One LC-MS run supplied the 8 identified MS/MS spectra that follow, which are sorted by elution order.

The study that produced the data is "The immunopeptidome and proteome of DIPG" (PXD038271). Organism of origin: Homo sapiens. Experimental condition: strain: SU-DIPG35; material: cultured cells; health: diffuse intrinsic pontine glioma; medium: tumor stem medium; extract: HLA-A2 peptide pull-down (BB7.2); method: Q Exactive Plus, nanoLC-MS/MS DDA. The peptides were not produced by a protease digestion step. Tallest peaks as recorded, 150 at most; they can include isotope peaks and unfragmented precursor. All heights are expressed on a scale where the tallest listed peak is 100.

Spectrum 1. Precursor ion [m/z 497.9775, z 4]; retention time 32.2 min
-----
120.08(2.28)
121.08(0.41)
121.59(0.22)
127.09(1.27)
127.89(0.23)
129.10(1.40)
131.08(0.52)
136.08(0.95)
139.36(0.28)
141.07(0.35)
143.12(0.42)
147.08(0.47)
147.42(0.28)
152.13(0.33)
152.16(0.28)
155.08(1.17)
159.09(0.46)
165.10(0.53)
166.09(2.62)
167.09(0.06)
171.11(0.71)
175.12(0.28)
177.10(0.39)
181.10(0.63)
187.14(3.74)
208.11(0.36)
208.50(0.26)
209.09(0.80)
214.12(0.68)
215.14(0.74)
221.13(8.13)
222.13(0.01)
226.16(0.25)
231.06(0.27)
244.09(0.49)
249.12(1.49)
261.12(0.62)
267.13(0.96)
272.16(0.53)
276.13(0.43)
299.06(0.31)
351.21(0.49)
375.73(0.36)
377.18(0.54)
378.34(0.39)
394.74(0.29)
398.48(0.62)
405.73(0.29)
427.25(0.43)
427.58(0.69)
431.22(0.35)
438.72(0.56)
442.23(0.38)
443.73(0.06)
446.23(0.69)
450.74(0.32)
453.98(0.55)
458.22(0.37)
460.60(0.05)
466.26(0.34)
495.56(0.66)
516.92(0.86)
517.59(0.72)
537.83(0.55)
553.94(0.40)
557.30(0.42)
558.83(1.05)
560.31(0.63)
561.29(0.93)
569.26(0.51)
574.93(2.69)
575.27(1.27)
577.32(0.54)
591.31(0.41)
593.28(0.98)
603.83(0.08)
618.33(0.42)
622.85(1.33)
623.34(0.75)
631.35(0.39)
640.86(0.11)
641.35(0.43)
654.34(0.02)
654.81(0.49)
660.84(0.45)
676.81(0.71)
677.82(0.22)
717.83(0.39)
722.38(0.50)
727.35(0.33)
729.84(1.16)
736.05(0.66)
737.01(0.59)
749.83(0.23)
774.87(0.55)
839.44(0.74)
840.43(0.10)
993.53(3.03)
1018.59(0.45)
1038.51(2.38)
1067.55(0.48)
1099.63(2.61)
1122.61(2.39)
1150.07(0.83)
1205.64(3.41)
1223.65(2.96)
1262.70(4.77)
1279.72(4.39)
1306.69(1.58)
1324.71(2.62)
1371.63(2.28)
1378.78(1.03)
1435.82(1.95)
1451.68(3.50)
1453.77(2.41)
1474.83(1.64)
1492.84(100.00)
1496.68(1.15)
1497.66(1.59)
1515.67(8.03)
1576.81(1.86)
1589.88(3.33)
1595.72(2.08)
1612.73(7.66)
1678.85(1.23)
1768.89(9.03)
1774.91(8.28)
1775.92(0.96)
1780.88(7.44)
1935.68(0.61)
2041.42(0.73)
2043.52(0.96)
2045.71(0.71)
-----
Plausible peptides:
  TFQPGSWM[Oxidation]PRDGKSHNQ, probability 90%
Modified residues: oxidation on M8 | Calculated monoisotopic mass: 1987.8959 Da | Precursor mass error: -7.5 ppm | From protein: NADH dehydrogenase [ubiquinone] 1 alpha subcomplex assembly factor 2 (NDUFAF2, Q8N183) | Precursor neutral mass: 1987.881 Da
Identified fragments: 147.08 -> y1, 159.09 -> imm(W), 221.13 -> a2, 222.13 -> a2 iso1, 244.09 -> y2-NH3, 249.12 -> b2, 261.12 -> y2, 377.18 -> b3, 593.28 -> y10++, 729.84 -> y12++, 749.83 -> y13-NH3++, 1038.51 -> y9, 1371.63 -> y11, 1451.68 -> y13-CH4SO, 1497.66 -> y13-H2O, 1515.67 -> y13, 1595.72 -> y14-NH3, 1612.73 -> y14

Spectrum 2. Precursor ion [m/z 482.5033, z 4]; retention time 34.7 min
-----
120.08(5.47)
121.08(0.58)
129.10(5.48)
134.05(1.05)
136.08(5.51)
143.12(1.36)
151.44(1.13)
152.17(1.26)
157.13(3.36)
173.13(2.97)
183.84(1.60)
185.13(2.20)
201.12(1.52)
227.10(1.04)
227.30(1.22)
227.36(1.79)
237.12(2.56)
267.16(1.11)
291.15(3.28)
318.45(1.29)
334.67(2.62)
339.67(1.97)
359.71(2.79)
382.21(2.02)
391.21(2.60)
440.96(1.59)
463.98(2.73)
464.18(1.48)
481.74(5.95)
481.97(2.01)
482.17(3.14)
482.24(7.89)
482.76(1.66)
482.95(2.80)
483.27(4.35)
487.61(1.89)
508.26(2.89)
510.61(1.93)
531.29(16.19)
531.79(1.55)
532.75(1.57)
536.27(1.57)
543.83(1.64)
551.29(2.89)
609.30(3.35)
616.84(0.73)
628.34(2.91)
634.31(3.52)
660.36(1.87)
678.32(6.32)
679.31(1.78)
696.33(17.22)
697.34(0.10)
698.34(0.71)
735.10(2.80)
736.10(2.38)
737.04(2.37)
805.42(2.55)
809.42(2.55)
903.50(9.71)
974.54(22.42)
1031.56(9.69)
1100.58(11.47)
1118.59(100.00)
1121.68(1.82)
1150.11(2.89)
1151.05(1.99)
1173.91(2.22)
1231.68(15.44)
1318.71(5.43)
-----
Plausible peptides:
  STRTYSLGSALRPSTSRS, probability 90%
Modified residues: none | Calculated monoisotopic mass: 1925.9919 Da | Precursor mass error: -4.0 ppm | From protein: Vimentin (VIM, P08670) | Precursor neutral mass: 1925.984 Da
Identified fragments: 136.08 -> imm(Y), 157.13 -> internal-AL-CO, 173.13 -> internal-SL-CO, 185.13 -> internal-AL, 201.12 -> internal-SL, 339.67 -> b6-H2O++, 531.29 -> y10++, 531.79 -> y10++ iso1, 609.30 -> b5, 634.31 -> y6, 678.32 -> b6-H2O, 679.31 -> b6-NH3, 696.33 -> b6, 697.34 -> b6 iso1, 809.42 -> b7, 903.50 -> y8, 974.54 -> y9, 1100.58 -> y11-H2O, 1118.59 -> y11, 1231.68 -> y12, 1318.71 -> y13

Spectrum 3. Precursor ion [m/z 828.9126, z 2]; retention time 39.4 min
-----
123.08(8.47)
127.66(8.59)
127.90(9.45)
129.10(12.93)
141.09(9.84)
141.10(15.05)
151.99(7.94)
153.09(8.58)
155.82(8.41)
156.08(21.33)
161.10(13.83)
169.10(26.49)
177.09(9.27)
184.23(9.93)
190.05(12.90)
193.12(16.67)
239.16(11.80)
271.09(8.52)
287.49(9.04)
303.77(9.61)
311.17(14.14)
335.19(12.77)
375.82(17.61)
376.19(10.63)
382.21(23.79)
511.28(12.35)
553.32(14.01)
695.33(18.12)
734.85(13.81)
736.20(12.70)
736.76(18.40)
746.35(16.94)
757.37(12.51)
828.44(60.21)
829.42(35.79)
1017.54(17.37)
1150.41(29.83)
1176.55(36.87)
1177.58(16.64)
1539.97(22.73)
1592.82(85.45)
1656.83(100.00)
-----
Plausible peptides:
  APVNVTTEVKSVEM[Oxidation]H, probability 90%
Modified residues: oxidation on M14 | Calculated monoisotopic mass: 1655.8189 Da | Precursor mass error: -5.0 ppm | Precursor neutral mass: 1655.811 Da
Identified fragments: 141.10 -> a2, 156.08 -> y1, 169.10 -> b2, 311.17 -> internal-PVN, 382.21 -> b4, 511.28 -> b10-H2O++, 695.33 -> y12++, 746.35 -> y6, 1176.55 -> y10, 1656.83 -> precursor

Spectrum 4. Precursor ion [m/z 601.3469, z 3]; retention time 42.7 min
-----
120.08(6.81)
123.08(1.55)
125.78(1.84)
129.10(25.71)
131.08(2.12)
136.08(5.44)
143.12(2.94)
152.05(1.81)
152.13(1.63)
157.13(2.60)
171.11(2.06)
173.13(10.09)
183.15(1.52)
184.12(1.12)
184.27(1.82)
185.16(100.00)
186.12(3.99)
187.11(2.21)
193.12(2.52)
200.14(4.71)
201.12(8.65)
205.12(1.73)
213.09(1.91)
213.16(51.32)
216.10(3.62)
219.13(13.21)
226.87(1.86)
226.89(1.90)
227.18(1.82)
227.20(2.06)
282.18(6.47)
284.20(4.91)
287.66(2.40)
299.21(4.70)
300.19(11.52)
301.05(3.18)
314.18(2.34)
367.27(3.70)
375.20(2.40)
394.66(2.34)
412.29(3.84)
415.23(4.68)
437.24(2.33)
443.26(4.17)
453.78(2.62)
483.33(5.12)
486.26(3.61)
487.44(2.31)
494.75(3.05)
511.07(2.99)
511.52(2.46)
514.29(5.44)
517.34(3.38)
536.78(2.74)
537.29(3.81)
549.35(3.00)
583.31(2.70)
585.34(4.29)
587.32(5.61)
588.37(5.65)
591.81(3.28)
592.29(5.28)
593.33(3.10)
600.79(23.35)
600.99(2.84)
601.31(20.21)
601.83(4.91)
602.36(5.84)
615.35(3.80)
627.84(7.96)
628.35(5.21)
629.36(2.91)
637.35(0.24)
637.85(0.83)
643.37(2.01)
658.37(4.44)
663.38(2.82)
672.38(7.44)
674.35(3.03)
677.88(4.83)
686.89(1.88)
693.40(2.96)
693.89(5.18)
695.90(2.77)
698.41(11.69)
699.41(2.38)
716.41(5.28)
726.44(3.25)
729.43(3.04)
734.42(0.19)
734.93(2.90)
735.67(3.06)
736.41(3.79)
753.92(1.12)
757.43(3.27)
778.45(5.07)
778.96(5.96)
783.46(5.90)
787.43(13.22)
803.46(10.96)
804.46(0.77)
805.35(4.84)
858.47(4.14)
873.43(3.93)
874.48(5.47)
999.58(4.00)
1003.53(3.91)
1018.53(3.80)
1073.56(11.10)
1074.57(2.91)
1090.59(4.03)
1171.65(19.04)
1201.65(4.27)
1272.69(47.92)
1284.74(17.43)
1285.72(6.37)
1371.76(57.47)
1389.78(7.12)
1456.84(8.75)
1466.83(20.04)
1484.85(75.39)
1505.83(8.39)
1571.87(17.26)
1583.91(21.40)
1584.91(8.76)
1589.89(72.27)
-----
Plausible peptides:
  LVSLGGKATTASQAKAVLS, probability 99%
Modified residues: none | Calculated monoisotopic mass: 1801.0309 Da | Precursor mass error: -6.7 ppm | From protein: Serpin H1 (SERPINH1, P50454) | Precursor neutral mass: 1801.019 Da
Identified fragments: 143.12 -> internal-LG-CO, 171.11 -> internal-LG, 185.16 -> a2, 186.12 -> internal-GK, 187.11 -> internal-VS, 200.14 -> internal-KA, 201.12 -> y2-H2O, 213.16 -> b2, 216.10 -> internal-SQ, 219.13 -> y2, 282.18 -> b3-H2O, 284.20 -> internal-AVL, 299.21 -> internal-KAV, 300.19 -> b3, 314.18 -> internal-GGKA, 412.29 -> internal-KAVL, 415.23 -> internal-SQAK, 517.34 -> y5, 588.37 -> y6, 643.37 -> b14++, 658.37 -> y14-NH3++, 686.89 -> y15-NH3++, 698.41 -> y7-H2O, 699.41 -> y7-H2O iso1, 726.44 -> b8, 734.42 -> b16-NH3++, 783.46 -> b17-H2O++, 803.46 -> y8, 804.46 -> y8 iso1, 999.58 -> b11, 1285.72 -> b14, 1371.76 -> y15-H2O, 1389.78 -> y15, 1456.84 -> a16, 1466.83 -> b16-H2O, 1484.85 -> b16, 1571.87 -> y17-H2O, 1583.91 -> b17, 1584.91 -> b17 iso1, 1589.89 -> y17

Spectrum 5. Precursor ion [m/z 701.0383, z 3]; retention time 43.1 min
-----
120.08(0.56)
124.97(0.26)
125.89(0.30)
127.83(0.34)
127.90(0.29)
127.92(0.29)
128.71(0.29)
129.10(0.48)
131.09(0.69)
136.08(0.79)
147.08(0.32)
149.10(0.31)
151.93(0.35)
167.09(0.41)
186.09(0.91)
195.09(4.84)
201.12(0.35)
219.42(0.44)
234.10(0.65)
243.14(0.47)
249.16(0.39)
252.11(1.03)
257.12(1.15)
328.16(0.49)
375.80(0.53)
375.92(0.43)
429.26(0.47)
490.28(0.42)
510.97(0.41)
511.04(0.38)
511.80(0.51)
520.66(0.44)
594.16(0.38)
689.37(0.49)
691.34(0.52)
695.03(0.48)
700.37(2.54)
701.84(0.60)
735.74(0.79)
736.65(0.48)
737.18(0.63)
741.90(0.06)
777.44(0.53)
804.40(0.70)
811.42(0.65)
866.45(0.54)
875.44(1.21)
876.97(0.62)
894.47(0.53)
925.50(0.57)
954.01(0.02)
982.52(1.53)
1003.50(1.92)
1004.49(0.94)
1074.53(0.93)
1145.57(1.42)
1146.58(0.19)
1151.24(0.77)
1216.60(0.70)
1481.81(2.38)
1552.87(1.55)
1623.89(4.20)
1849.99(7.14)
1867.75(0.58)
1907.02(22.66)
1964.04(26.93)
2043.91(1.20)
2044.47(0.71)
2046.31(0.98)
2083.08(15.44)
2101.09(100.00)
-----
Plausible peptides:
  HGGPEAAPRAPQALERYPLA, probability 90%
Modified residues: none | Calculated monoisotopic mass: 2100.0865 Da | Precursor mass error: +3.1 ppm | From protein: Interferon regulatory factor 2-binding protein 2 (IRF2BP2, Q7Z5L9) | Precursor neutral mass: 2100.093 Da
Identified fragments: 136.08 -> imm(Y), 167.09 -> a2, 195.09 -> b2, 234.10 -> b3-H2O, 252.11 -> b3, 695.03 -> precursor-H2O+++, 811.42 -> b16-NH3++, 876.97 -> y16++, 925.50 -> y17++, 954.01 -> y18++, 982.52 -> y19++, 1481.81 -> y13, 1552.87 -> y14, 1623.89 -> y15, 1849.99 -> y17, 1907.02 -> y18, 1964.04 -> y19, 2101.09 -> precursor
Looks chimeric with: ANAAAGAAENAFRAP [z=2] - 186.09 -> b2, 257.12 -> b3, 328.16 -> b4, 490.28 -> y4, 804.40 -> y7, 875.44 -> y8, 1003.50 -> y10, 1074.53 -> y11, 1145.57 -> y12

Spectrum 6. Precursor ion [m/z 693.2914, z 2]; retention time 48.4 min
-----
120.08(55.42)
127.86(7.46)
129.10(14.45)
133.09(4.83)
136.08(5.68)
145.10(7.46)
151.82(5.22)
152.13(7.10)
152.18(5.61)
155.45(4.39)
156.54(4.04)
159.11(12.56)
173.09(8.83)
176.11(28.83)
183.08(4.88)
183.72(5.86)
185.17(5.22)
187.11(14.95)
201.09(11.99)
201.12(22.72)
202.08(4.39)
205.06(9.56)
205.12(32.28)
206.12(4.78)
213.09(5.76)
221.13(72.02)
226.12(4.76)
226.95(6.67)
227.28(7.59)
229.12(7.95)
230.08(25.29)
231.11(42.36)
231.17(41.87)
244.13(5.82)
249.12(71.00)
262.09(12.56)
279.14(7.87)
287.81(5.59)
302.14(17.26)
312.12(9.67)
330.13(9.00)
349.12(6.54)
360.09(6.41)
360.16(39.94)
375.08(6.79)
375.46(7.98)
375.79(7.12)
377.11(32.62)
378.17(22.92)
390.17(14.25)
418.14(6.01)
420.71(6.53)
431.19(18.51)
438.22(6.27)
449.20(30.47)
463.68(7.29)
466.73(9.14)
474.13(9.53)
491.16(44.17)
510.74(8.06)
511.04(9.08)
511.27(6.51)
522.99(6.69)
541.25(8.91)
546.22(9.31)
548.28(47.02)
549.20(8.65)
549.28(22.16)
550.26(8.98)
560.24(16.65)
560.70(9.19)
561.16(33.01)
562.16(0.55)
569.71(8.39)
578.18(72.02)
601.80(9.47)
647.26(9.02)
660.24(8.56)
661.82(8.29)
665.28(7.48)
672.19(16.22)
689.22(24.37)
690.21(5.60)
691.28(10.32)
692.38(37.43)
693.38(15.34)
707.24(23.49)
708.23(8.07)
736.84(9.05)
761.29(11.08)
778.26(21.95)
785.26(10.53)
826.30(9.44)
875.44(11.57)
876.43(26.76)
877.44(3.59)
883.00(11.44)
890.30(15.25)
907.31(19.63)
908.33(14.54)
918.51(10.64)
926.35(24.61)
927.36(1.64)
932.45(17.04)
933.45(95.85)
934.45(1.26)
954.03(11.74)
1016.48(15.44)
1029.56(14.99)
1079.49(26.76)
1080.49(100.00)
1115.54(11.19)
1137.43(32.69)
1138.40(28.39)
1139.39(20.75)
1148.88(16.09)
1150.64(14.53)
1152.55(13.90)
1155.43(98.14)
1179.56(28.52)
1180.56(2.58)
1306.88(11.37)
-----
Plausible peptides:
  FTEAESNM[Oxidation]NDLV, probability 99%
Modified residues: oxidation on M8 | Calculated monoisotopic mass: 1384.5817 Da | Precursor mass error: -9.7 ppm | Precursor neutral mass: 1384.568 Da
Identified fragments: 120.08 -> imm(F), 221.13 -> a2, 231.11 -> b2-H2O, 231.17 -> y2, 249.12 -> b2, 302.14 -> internal-TEA, 312.12 -> internal-EAE-H2O, 330.13 -> internal-EAE, 349.12 -> internal-SNM[Oxidation], 360.16 -> b3-H2O, 377.11 -> internal-M[Oxidation]ND, 378.17 -> b3, 449.20 -> b4, 491.16 -> internal-NM[Oxidation]ND, 560.24 -> b5-H2O, 647.26 -> b6-H2O, 665.28 -> b6, 926.35 -> b8, 927.36 -> b8 iso1, 1137.43 -> b10-H2O, 1138.40 -> b10-NH3, 1139.39 -> b10-NH3 iso1, 1155.43 -> b10

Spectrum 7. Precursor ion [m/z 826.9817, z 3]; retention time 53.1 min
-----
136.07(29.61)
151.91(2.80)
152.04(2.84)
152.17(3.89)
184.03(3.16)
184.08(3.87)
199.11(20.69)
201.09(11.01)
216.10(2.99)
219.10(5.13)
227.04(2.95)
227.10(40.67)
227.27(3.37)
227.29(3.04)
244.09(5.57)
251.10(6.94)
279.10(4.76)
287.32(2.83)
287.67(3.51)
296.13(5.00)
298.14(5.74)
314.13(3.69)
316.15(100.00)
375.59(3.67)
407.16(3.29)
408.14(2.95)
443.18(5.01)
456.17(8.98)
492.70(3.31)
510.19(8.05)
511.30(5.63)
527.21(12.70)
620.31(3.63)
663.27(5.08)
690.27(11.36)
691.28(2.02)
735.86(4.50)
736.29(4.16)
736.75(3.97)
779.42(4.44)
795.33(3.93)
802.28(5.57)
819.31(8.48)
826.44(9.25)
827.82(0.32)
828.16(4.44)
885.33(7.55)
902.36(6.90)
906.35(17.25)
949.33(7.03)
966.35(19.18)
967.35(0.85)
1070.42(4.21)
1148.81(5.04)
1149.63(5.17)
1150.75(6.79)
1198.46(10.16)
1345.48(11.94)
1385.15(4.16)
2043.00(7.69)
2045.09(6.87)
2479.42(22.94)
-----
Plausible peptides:
  PDNEAYEM[Oxidation]PSEEGYQDYEPEA, probability 90%
Modified residues: oxidation on M8 | Calculated monoisotopic mass: 2477.9329 Da | Precursor mass error: -3.9 ppm | From protein: Alpha-synuclein (SNCA, P37840) | Precursor neutral mass: 2477.923 Da
Identified fragments: 136.07 -> imm(Y), 199.11 -> internal-EP-CO, 201.09 -> y2-H2O, 216.10 -> internal-NE-CO, 219.10 -> y2, 227.10 -> internal-EP, 244.09 -> internal-NE, 251.10 -> internal-DY-CO, 279.10 -> internal-DY, 296.13 -> internal-PSE-H2O, 298.14 -> y3-H2O, 314.13 -> internal-PSE, 316.15 -> y3, 407.16 -> internal-YQD, 408.14 -> internal-DYE, 443.18 -> internal-PSEE, 456.17 -> b4, 510.19 -> b5-NH3, 527.21 -> b5, 690.27 -> b6, 691.28 -> b6 iso1, 802.28 -> b7-NH3, 819.31 -> b7, 902.36 -> b8-CH4SO, 949.33 -> b8-NH3, 966.35 -> b8, 967.35 -> b8 iso1

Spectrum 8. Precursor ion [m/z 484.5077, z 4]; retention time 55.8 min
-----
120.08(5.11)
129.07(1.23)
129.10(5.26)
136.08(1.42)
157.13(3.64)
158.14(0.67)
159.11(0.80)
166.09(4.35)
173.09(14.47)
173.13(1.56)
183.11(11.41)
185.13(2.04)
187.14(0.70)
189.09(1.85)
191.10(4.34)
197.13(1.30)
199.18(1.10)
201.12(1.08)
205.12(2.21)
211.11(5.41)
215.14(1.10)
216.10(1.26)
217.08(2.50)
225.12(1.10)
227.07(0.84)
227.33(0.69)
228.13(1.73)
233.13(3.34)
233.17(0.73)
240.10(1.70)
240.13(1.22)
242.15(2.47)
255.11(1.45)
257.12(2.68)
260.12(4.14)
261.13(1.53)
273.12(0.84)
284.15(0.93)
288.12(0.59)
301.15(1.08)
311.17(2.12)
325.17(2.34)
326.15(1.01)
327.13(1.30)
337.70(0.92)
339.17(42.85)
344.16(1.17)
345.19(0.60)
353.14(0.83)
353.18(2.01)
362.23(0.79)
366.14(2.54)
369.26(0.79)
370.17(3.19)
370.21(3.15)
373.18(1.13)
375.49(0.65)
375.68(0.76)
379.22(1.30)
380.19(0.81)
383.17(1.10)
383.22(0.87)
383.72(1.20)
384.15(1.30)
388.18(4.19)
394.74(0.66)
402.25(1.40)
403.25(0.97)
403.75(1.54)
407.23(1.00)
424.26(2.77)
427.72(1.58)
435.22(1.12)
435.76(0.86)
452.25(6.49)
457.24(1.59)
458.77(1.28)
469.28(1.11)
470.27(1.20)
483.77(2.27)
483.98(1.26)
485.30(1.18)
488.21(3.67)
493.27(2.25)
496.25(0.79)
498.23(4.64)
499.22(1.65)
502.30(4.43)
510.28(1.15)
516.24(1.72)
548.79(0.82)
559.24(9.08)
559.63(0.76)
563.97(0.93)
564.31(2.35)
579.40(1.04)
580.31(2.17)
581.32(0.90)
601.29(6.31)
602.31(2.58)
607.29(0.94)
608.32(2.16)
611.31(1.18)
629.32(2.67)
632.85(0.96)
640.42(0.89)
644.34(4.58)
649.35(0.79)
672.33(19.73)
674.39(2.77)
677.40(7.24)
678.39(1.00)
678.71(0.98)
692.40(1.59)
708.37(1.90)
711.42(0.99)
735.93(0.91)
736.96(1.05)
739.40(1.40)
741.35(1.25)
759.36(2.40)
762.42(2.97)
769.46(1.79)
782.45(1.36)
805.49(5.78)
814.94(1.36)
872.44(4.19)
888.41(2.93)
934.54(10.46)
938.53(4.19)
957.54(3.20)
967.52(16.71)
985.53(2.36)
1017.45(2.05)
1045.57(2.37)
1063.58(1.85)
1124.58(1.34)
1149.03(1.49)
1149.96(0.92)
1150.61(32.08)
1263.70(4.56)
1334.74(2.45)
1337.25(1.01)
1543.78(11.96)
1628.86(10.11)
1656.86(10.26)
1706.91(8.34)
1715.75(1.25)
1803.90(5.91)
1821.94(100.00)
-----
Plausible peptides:
  IDRTDAISEEKLREIF, probability 99%
Modified residues: none | Calculated monoisotopic mass: 1934.0109 Da | Precursor mass error: -4.8 ppm | From protein: Small COPII coat GTPase SAR1A (SAR1A, Q9NR31) | Precursor neutral mass: 1934.002 Da
Identified fragments: 157.13 -> internal-AI-CO, 158.14 -> internal-AI-CO iso1, 166.09 -> y1, 185.13 -> internal-AI, 189.09 -> internal-TD-CO, 201.12 -> a2, 211.11 -> b2-H2O, 217.08 -> internal-TD, 288.12 -> internal-TDA, 301.15 -> b5++, 373.18 -> internal-DRT, 394.74 -> y6-NH3++, 427.72 -> b8-H2O++, 458.77 -> y7-H2O++, 488.21 -> internal-DRTD, 564.31 -> y4, 601.29 -> b5, 644.34 -> a6, 672.33 -> b6, 677.40 -> y5, 805.49 -> y6, 872.44 -> b8, 934.54 -> y7, 1045.57 -> y8-H2O, 1063.58 -> y8, 1150.61 -> y9, 1263.70 -> y10, 1334.74 -> y11, 1628.86 -> a14, 1656.86 -> b14, 1706.91 -> y14, 1821.94 -> y15